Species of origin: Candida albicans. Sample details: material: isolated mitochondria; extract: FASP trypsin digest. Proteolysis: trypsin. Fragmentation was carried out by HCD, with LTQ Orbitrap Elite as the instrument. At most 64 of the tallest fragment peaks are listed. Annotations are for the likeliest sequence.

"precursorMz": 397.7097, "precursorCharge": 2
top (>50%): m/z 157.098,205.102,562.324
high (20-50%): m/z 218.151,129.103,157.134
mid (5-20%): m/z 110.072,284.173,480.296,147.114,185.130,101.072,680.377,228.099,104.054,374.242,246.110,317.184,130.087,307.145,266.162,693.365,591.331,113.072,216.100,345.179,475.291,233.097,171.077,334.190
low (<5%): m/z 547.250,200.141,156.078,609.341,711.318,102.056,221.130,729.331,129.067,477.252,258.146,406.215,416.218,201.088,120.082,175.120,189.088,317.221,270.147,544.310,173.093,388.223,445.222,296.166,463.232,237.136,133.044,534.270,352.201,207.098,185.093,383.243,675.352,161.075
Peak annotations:
- y1, 147.114
- y2, 218.151
- y3, 317.221
- y4, 374.242
- y5, 475.291
- y6, 562.324
- y7, 693.365
- b2, 233.097
- y1-H2O, 129.103
- y1-NH3, 130.087
- y2-H2O, 200.141
- y6-H2O, 544.310
- y7-H2O, 675.352
- a2, 205.102
- internal STG-H2O, 228.099
- internal STG, 246.110
- internal TGV, 258.146
- internal STGV, 345.179
- M immonium, 104.054
Candidates, best first:
1. TMSTGVAK, very high
Modified residues: none
Formula: C32H59N9O12S
Error: +5.6 ppm
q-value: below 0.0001
Source protein: Small ribosomal subunit protein uS7m (CAALFM_C505250CA, Q5AK02)
Observed mass: 793.405 Da
Residues whose order the peaks leave open: none
Further peaks fit a co-eluting peptide: LAEPVHK, 2+, precursor 397.23. Ions: b2 185.130, y2 284.173, y3 383.243, y4 480.296, y5 609.341, y6 680.377